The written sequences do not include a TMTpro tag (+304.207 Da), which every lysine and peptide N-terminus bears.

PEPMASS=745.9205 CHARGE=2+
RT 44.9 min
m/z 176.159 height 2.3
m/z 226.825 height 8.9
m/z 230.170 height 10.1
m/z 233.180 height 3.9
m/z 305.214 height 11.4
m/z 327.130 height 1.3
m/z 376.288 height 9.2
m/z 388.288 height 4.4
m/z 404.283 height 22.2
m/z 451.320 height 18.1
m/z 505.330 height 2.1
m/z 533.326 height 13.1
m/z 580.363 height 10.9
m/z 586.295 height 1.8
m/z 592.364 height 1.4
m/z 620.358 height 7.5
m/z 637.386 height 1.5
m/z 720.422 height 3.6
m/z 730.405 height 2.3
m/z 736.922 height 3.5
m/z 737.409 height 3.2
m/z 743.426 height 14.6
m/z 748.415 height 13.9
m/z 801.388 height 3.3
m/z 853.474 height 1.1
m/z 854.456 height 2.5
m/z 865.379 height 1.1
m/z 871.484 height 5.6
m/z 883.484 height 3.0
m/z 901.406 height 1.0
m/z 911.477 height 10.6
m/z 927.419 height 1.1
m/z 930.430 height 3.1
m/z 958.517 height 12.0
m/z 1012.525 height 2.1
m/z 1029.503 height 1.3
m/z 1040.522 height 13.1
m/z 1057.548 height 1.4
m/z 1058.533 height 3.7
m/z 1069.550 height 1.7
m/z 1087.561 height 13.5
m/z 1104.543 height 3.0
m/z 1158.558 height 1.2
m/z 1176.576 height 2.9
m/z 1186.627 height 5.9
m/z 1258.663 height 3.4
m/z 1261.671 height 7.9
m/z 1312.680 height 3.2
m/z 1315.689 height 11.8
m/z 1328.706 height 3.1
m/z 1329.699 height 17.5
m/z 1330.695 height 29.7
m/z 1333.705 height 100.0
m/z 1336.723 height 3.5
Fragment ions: 451.320 y1 | 580.363 y2 | 743.426 y3 | 871.484 y4 | 958.517 y5 | 1087.561 y6 | 404.283 b1 | 533.326 b2 | 620.358 b3 | 748.415 b4 | 911.477 b5 | 1040.522 b6 | 853.474 y4-H2O | 854.456 y4-NH3 | 1069.550 y6-H2O | 730.405 b4-H2O | 376.288 a1 | 505.330 a2 | 592.364 a3 | 720.422 a4 | 883.484 a5 | 1012.525 a6 | 736.922 precursor-H2O²⁺ | 737.409 precursor-NH3²⁺ | 305.214 intact tag
First choice: VESQYEK
Estimated probability: 0.99
Backbone bonds with an ion: 6 of 6
Observed mass: 1489.826 Da

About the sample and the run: Enzymatic digestion was performed using trypsin. MS instrument: Orbitrap Fusion Lumos.